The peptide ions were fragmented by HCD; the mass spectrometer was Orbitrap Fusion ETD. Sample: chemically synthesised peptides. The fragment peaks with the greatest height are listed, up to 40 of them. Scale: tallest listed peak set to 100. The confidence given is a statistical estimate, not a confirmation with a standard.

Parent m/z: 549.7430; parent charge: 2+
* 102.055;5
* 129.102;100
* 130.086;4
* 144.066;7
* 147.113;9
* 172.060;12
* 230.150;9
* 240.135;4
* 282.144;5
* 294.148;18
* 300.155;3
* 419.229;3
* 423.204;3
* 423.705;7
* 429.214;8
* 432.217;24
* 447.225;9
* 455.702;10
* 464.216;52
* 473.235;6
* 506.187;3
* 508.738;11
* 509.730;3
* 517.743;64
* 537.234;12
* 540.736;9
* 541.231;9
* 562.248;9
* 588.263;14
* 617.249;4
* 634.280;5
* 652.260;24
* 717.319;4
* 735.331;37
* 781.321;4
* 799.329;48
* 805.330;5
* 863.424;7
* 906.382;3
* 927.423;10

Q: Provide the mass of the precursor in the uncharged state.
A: It is 1097.471 Da, since (m/z − 1.00728) × 2 gives that value.

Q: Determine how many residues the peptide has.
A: It contains 8 residues.

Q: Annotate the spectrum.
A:
| m/z | ion |
|---|---|
| 102.055 | immonium E |
| 129.102 | y1-H2O+ |
| 130.086 | y1-NH3+ |
| 144.066 | a1+ |
| 147.113 | y1+ |
| 172.060 | b1+ |
| 230.150 | y2-CH4SO+ |
| 282.144 | b2-H2O+ |
| 294.148 | y2+ |
| 300.155 | b2+ |
| 419.229 | a3+ |
| 429.214 | b3-H2O+ |
| 432.217 | y7-CH4SO++ |
| 447.225 | b3+ |
| 455.702 | y7-NH3++ |
| 464.216 | y7++ |
| 473.235 | y4-CH4SO+ |
| 506.187 | int FDNE |
| 517.743 | prec-CH4SO++ |
| 537.234 | y4+ |
| 540.736 | prec-H2O++ |
| 541.231 | prec-NH3++ |
| 562.248 | b4+ |
| 588.263 | y5-CH4SO+ |
| 652.260 | y5+ |
| 735.331 | y6-CH4SO+ |
| 781.321 | y6-H2O+ |
| 799.329 | y6+ |
| 805.330 | b6+ |
| 863.424 | y7-CH4SO+ |
| 927.423 | y7+ |

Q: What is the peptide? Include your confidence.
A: (+42.01)-EKFDNEM(+15.99)K - 0.85

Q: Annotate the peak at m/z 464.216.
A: Peak m/z 464.216 -> y7++: the last 7 residues (KFDNEMK), charge 2+.

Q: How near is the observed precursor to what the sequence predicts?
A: The theoretical value, m/z 549.7422, yields a relative error of +1.4 ppm.

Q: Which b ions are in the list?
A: b1, b2, b3, b4 and b6.